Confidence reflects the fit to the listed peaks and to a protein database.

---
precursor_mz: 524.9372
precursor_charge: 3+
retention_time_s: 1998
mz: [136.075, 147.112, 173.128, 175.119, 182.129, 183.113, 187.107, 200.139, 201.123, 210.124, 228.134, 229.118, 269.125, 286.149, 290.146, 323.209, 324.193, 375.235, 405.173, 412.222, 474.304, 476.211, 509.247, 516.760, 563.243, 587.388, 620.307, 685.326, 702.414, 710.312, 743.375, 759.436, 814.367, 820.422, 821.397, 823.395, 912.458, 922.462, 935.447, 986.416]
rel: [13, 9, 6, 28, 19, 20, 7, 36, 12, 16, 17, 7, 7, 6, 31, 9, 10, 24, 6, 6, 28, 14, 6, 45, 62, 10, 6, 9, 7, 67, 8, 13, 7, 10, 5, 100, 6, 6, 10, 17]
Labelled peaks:
y1: 175.119
y3: 375.235
y4: 474.304
y5: 587.388
y6: 702.414
y7: 759.436
b2: 286.149
b7: 685.326
b8: 814.367
b10: 986.416
b2-NH3: 269.125
b5-H2O: 509.247
Match: ERPGSTGEGDLVSLR
Match confidence: confident
Alternative assignments: n/a
Modified residues: none
Molecular formula: C64H109N21O25
Calculated mass: 1571.7903 Da
Precursor error: -0.4 ppm
Bonds covered: 8 of 14
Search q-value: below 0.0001
Taxon: Mus musculus
Order not shown by the fragments: E1-R2, P3-G7, S13-L14
Probable second peptide in the scan: QVLFSADDR, 2+, precursor 525.77. Ions: b2 228.134, y2 290.146, y3 405.173, y4 476.211, y5 563.243, y6 710.312, y7 823.395, y8 922.462

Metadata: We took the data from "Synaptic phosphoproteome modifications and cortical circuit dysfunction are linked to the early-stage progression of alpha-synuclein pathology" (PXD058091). Organism: Mus musculus. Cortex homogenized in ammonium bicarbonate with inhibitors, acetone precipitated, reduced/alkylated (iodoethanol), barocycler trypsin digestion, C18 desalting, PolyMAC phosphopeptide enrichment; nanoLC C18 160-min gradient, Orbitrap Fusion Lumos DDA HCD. Recorded for this sample: strain: C57; material: sensorimotor cortex homogenate; treatment: alpha-synuclein preformed fibrils; time: 3 months post-injection; extract: phosphopeptide enrichment (PolyMAC). Enzyme used for proteolysis: trypsin. Fragment spectra were generated by HCD and measured on Orbitrap Fusion Lumos.